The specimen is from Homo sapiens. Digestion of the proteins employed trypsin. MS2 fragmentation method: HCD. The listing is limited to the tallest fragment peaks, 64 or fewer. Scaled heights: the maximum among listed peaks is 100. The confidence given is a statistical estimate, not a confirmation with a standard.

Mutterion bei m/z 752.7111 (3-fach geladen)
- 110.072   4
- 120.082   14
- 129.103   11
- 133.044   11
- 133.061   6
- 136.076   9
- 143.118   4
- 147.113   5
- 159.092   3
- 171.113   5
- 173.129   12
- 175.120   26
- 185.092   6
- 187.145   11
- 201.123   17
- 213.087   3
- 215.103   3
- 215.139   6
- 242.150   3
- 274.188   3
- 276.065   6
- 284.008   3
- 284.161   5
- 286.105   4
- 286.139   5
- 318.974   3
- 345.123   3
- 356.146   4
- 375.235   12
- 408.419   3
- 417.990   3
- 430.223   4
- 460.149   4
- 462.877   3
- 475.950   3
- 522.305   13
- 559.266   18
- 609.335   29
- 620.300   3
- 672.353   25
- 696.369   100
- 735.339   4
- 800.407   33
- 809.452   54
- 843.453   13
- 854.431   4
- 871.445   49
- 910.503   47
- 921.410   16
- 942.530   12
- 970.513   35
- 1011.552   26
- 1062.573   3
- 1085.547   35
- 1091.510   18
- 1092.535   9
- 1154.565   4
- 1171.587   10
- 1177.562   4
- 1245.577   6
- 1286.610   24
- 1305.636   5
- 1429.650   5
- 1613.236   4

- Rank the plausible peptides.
  RIC[+57.0215]EIQAVDC[+57.0215]TTISSFTVR
Probability correct: 0.99
Other possibilities: none in contention

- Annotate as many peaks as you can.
  y6 = 696.369, y7 = 809.452, b7 = 871.445, y8 = 910.503, b9 = 1085.547, b8 = 970.513, b6 = 800.407, y5 = 609.335, y9 = 1011.552, y1 = 175.120, b5 = 672.353, y11 = 1286.610, b4 = 559.266, int IS = 201.123, Imm-F = 120.082, y4 = 522.305, a7 = 843.453, y3 = 375.235, int IS-CO = 173.129, int TI-CO = 187.145, Imm-C(cam) = 133.044, y10 = 1171.587, int TI = 215.139, int DC[+57.0215] = 276.065, b10 = 1245.577, b12-H2O = 1429.650, int AVD = 286.139, int AV = 171.113, b3 = 430.223, y10-NH3 = 1154.565, b7-NH3 = 854.431, int AV-CO = 143.118, int IQ = 242.150, int VD = 215.103, y2 = 274.188

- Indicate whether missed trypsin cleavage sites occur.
  1 missed, following R1.